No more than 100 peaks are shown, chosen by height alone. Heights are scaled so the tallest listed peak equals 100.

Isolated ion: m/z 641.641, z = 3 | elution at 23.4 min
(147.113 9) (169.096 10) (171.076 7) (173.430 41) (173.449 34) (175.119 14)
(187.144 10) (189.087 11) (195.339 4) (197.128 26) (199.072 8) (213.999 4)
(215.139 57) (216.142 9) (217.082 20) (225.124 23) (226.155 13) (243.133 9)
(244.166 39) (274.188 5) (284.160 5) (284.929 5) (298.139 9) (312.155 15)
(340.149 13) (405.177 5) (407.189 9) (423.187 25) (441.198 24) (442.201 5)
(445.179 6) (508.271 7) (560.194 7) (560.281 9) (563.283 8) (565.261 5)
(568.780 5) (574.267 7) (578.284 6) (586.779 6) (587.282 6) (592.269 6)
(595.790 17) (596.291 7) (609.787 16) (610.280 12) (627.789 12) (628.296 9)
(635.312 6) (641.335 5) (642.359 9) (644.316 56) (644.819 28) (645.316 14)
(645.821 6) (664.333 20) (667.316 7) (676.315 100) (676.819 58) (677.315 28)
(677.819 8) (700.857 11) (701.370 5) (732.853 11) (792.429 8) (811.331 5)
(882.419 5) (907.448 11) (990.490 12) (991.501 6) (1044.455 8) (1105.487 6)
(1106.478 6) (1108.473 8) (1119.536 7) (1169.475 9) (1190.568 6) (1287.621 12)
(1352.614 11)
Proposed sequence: ELDTLPAEM[Oxidation]DKTGVM[Dioxidation]PK
Est. probability: 0.90
Mods: oxidation on M9 and dioxidation on M15
Calculated monoisotopic mass: 1921.9013 Da
Matched intensity: 61%
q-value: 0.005
Species: Clostridioides difficile
Order not fixed by the main ion series: E1-L2, D3-T4, E8-M9, G13-V14
Fragment assignments:
- 147.113: y1
- 215.139: a2
- 216.142: a2 isotope
- 225.124: b2-H2O
- 226.155: y2-H2O
- 243.133: b2
- 244.166: y2
- 298.139: internal-PAE
- 340.149: b3-H2O
- 407.189: y3
- 441.198: b4-H2O
- 442.201: b4-H2O isotope
- 563.283: y5
- 592.269: y10++
- 595.790: y11-CH4SO++
- 596.291: y11-CH4SO++ isotope
- 627.789: y11++
- 644.316: y12-CH4SO++
- 644.819: y12-CH4SO++ isotope
- 645.316: y12-CH4SO++ 2nd isotope
- 645.821: y12-CH4SO++ 3rd isotope
- 664.333: y6
- 667.316: y12-H2O++
- 676.315: y12++
- 676.819: y12++ isotope
- 677.315: y12++ 2nd isotope
- 677.819: y12++ 3rd isotope
- 700.857: y13-CH4SO++
- 732.853: y13++
- 792.429: y7
- 907.448: y8
- 990.490: y9-CH4SO
- 991.501: y9-CH4SO isotope
- 1119.536: y10-CH4SO
- 1190.568: y11-CH4SO
- 1287.621: y12-CH4SO

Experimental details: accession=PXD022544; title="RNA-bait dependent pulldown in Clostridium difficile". The sample was prepared from Clostridioides difficile 630. Sample conditions: strain: 630; material: cell lysate; extract: RNA-bait pull-down eluate (streptavidin beads). Proteins were digested with trypsin. Acquisition: HCD on Orbitrap Fusion.